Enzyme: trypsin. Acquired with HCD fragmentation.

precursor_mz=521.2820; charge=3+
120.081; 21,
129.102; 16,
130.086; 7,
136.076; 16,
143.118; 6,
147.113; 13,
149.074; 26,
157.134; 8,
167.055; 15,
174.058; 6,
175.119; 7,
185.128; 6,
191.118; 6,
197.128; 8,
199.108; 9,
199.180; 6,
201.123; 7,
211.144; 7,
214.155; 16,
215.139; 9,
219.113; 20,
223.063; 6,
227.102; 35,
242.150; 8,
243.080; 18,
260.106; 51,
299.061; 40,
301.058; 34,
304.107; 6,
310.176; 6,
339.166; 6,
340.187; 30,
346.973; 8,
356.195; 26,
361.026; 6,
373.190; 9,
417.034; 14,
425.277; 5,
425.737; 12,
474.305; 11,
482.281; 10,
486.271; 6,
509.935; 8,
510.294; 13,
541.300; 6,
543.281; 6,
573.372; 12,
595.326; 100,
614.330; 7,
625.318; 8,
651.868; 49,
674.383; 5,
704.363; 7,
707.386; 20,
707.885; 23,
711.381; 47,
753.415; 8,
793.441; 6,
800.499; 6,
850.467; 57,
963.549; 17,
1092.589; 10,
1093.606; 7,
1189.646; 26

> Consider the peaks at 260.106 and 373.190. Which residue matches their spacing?
Difference 113.084, in line with leucine or isoleucine (L/I) (residue mass 113.084).

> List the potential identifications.
MQLPELPKDISYK
Probability correct: 0.99

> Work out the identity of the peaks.
- 595.326: y10++
- 850.467: y7
- 260.106: b2
- 651.868: y11++
- 227.102: PE internal
- 340.187: LPE internal
- 1189.646: y10
- 707.885: y12-NH3++ 13C
- 707.386: y12-NH3++
- 243.080: b2-NH3
- 963.549: y8
- 214.155: QL-CO internal
- 136.076: Y immonium
- 129.102: y1-H2O
- 147.113: y1
- 510.294: y4
- 425.737: y7++
- 482.281: y8++
- 1092.589: y9
- 199.108: y3++
- 373.190: b3
- 242.150: QL internal
- 753.415: y6
- 625.318: y5
- 211.144: LP internal
- 130.086: y1-NH3
- 201.123: IS internal
- 704.363: PKDISY internal
- 541.300: PKDIS internal
- 310.176: y2

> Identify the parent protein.
Tyrosine-protein kinase JAK1 (JAK1, P23458), residues 206 to 218.

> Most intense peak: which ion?
mz=595.326; ion=y10++; description=the last 10 residues (PELPKDISYK), charge 2+

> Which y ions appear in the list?
y1, y2, y3, y4, y5, y6, y7, y8, y9, y10 and y11.